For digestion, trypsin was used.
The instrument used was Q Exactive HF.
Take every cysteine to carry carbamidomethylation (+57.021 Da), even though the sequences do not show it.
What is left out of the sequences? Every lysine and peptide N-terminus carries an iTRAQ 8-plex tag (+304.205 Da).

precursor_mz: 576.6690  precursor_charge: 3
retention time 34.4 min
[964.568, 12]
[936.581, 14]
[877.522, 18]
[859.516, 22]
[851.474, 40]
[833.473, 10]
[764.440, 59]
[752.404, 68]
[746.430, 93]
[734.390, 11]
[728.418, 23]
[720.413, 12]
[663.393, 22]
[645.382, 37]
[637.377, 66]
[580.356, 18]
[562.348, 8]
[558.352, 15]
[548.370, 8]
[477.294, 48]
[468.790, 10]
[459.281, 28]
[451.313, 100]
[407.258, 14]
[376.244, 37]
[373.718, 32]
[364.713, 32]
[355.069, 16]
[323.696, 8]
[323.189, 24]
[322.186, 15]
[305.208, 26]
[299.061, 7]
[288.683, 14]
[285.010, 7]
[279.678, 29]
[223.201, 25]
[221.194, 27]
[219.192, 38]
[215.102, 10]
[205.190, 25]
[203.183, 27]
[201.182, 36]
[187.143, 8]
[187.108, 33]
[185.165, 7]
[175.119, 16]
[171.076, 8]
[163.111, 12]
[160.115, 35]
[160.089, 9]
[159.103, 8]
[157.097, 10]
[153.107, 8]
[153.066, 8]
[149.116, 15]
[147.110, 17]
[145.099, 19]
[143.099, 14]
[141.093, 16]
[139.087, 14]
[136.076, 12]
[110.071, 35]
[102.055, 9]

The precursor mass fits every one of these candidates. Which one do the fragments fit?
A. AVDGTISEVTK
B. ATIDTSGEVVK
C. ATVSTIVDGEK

(C)
The matched b and y ions number 2 for A, 3 for B and 10 for C.

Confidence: 99%
Assigned peaks:
y1: 451.313
y2: 580.356
y3: 637.377
y4: 752.404
y5: 851.474
b1: 376.244
b2: 477.294
b4: 663.393
b5: 764.440
b6: 877.522
y2-H2O: 562.348
y4-H2O: 734.390
b2-H2O: 459.281
b3-H2O: 558.352
b4-H2O: 645.382
b5-H2O: 746.430
b6-H2O: 859.516
a3: 548.370
internal-VS: 187.108
internal-VD: 215.102
immonium E: 102.055
intact tag: 305.208